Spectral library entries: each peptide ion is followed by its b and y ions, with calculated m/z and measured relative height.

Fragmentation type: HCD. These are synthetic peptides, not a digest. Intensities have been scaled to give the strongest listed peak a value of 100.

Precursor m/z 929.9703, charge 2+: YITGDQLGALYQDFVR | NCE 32
175.119	13	y1
274.187	5	y2
277.155	27	b2
378.202	6	b3
421.256	22	y3
435.224	2	b4
506.267	1	y8++
536.283	11	y4
550.251	4	b5
655.349	1	y11++
664.341	15	y5
678.309	6	b6
791.393	3	b7
791.897	1	y14++
827.405	34	y6
848.415	1	b8
848.439	1	y15++
919.452	2	b9
940.489	29	y7
1011.526	19	y8
1032.536	1	b10
1068.547	100	y9
1181.631	33	y10
1309.690	13	y11
1424.717	6	y12
1481.738	14	y13
1582.786	19	y14

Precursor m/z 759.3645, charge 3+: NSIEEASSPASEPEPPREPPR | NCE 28
175.119	4	y1
202.082	30	b2
272.172	1	y2
315.166	37	b3
369.224	20	y3
424.741	10	y7++
444.209	12	b4
537.788	15	y9++
573.251	8	b5
602.309	5	y10++
644.289	8	b6
645.826	4	y11++
681.344	4	y12++
729.870	92	y13++
773.386	49	y14++
816.902	92	y15++
848.474	9	y7
852.421	70	y16++
916.942	68	y17++
954.435	5	b18++
981.464	100	y18++
986.443	2	b10
1038.006	17	y19++
1074.569	2	y9
1081.522	2	y20++

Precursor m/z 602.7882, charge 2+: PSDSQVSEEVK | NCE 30
147.113	35	y1
185.092	47	b2
246.181	47	y2
300.119	40	b3
375.224	13	y3
387.151	16	b4
453.232	1	y8++
504.266	10	y4
515.210	24	b5
554.262	2	y10++
591.298	62	y5
614.278	24	b6
690.367	41	y6
701.310	5	b7
818.425	18	y7
830.353	9	b8
905.457	37	y8
959.395	21	b9
1020.484	63	y9
1058.464	7	b10
1107.516	100	y10

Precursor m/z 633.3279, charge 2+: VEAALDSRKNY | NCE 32
182.081	12	y1
229.118	87	b2
300.155	55	b3
371.193	24	b4
448.235	24	y7++
483.754	22	y8++
519.272	78	y9++
583.794	29	y10++
667.352	56	y5
782.379	75	y6
895.463	66	y7
966.500	44	y8
1037.537	100	y9

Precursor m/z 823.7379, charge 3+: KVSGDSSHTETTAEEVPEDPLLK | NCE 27
147.113	2	y1
228.171	1	b2
260.197	3	y2
399.691	1	b8++
406.232	10	y7++
450.215	4	b9++
455.766	1	y8++
470.334	30	y4
514.736	9	b10++
565.260	8	b11++
585.361	4	y5
615.784	12	b12++
651.302	17	b13++
715.823	36	b14++
780.345	76	b15++
798.374	4	b8
811.456	100	y7
829.879	63	b16++
878.405	1	b17++
899.422	1	b9
910.524	21	y8
1000.440	8	b19++
1028.464	2	b10
1039.567	15	y9
1105.508	2	b21++
1121.521	11	y21++
1129.512	2	b11
1168.610	14	y10
1171.056	5	y22++
1239.647	9	y11
1301.597	2	b13
1340.694	4	y12
1441.742	2	y13
1559.682	1	b15
1570.785	1	y14
1658.750	1	b16

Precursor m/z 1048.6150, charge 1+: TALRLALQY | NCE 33
173.092	22	b2
286.176	24	b3
310.140	17	y2
442.277	95	b4
555.361	24	b5
607.345	8	y5
626.398	29	b6
739.482	47	b7
763.446	17	y6
867.541	100	b8
876.530	11	y7
947.567	14	y8

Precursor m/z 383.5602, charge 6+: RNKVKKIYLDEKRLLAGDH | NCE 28
156.077	100	y1
200.085	1	y4++
249.661	4	b4++
252.173	2	b6+++
271.104	9	y2
271.151	3	b2
289.868	3	b7+++
303.847	2	y8+++
313.169	1	y6++
313.708	2	b5++
328.125	21	y3
344.222	3	b8+++
346.861	20	y9+++
377.756	5	b6++
381.917	4	b9+++
391.219	6	y7++
399.162	37	y4
399.246	9	b3
420.259	15	b10+++
422.898	3	y11+++
434.298	6	b7++
455.267	6	y8++
477.253	6	y12+++
498.315	3	b4
512.246	4	y5
515.830	10	b8++
519.788	3	y9++
572.372	3	b9++
577.302	8	y10++
625.330	4	y6
626.410	2	b5
629.885	2	b10++
633.367	2	y16+++
633.844	4	y11++

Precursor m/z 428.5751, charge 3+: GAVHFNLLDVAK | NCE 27
129.066	12	b2
147.113	35	y1
218.150	30	y2
317.218	22	y3
370.198	9	b7++
432.245	100	y4
528.795	21	y9++
545.329	48	y5
578.330	16	y10++
626.305	39	b6
739.389	49	b7
919.525	21	y8

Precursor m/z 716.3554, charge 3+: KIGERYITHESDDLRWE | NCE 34
148.060	74	y1
242.186	27	b2
549.806	25	b9++
584.352	45	b5
593.760	14	y9++
603.325	100	y4
614.328	32	b10++
718.352	30	y5
772.871	14	b13++
829.413	14	b14++
833.379	14	y6
920.411	58	y7
953.440	55	y15++
961.547	14	b8
1009.982	35	y16++
1049.453	41	y8

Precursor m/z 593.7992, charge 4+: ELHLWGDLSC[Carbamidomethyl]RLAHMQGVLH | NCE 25
156.077	57	y1
243.134	13	b2
269.161	7	y2
342.679	13	y6++
380.193	45	b3
425.251	10	y4
493.277	30	b4
507.931	100	y13+++
553.309	8	y5
563.616	8	b14+++
565.280	42	y15+++
627.307	99	y16+++
665.001	76	y17+++
684.350	22	y6
702.012	23	b18+++
704.850	10	y12++
710.688	13	y18+++
739.707	22	b19+++
776.390	12	b13++
844.920	10	b14++
847.417	11	y15++
851.405	25	b7

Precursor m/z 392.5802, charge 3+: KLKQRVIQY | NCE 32
182.081	100	y1
242.186	11	b2
310.140	1	y2
327.724	32	b5++
377.258	26	b6++
433.800	36	b7++
497.830	14	b8++
498.340	12	b4
654.441	3	b5